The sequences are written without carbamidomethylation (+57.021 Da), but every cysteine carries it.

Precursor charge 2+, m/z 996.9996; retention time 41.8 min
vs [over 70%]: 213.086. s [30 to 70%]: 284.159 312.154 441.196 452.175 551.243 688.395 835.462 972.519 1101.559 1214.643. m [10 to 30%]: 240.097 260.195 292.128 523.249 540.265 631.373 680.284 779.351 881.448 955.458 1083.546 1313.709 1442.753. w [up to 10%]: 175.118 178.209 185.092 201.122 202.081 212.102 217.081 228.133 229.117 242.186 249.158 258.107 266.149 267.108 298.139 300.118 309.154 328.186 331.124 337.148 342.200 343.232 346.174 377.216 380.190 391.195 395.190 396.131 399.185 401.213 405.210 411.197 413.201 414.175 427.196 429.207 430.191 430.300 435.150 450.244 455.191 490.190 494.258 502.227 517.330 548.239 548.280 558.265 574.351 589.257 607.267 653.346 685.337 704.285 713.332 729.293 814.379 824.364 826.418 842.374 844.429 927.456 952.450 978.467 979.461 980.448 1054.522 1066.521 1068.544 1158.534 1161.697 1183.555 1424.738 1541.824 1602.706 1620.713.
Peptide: [-17.0265]-QQPDVEVIEHFGGGSGLLK
Confidence: 0.99
Could also be: none in contention
Mods: cyclisation to pyroglutamate on the N-terminus
Chemical formula: C89H137N23O29
Calculated monoisotopic mass: 1991.9953 Da
Precursor mass error: -5.3 ppm
Matched intensity: 66%
Species: Flavobacterium johnsoniae
Neutral mass: 1991.985 Da
Ion assignments:
  260.195 y2
  430.300 y4
  517.330 y5
  574.351 y6
  631.373 y7
  688.395 y8
  835.462 y9
  972.519 y10
  1101.559 y11
  1214.643 y12
  1313.709 y13
  1442.753 y14
  1541.824 y15
  240.097 b2
  337.148 b3
  452.175 b4
  551.243 b5
  680.284 b6
  779.351 b7
  1158.534 b10
  1620.713 b16
  242.186 y2-18
  1083.546 y11-18
  1424.738 y14-18
  435.150 b4-17
  1602.706 b16-18
  212.102 a2
  309.154 a3
  523.249 a5
  185.092 internal PD-28
  201.122 internal VE-28
  202.081 internal GGS
  213.086 internal PD
  229.117 internal VE
  267.108 internal EH
  312.154 internal PDV
  328.186 internal VEV
  342.200 internal EVI
  380.190 internal IEH
  414.175 internal EHF
  441.196 internal PDVE
  540.265 internal PDVEV
  653.346 internal PDVEVI

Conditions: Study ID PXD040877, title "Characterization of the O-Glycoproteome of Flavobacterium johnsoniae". Derived from Flavobacterium johnsoniae UW101. Experimental condition: strain: UW101; material: soluble fraction; extract: SDS-PAGE gel bands, trypsin digest. Enzymatic digestion was performed using trypsin. Mass spectrometer used: Orbitrap Fusion Lumos.